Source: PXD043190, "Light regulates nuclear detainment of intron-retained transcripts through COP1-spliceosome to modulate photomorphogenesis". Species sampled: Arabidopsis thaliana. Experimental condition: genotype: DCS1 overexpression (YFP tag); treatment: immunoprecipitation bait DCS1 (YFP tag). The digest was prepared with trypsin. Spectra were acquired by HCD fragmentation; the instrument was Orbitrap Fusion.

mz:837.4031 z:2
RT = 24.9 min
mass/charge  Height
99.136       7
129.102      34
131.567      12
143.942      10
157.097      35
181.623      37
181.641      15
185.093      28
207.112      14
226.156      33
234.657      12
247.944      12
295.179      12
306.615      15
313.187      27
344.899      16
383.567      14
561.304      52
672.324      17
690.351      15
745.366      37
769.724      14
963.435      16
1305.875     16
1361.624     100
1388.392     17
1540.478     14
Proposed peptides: {"SPKPETAGTDEPGPYK": 0.90}
Formula: C73H112N18O27; Calculated monoisotopic mass: 1672.7944 Da; Matched intensity: 62%
Peak labels: 1361.62 y13; 561.30 y5; 745.37 y14^2+; 157.10 a2; 129.10 y1-18; 226.16 int. PK; 185.09 b2; 313.19 b3; 963.44 y9; 690.35 y6; 295.18 b3-18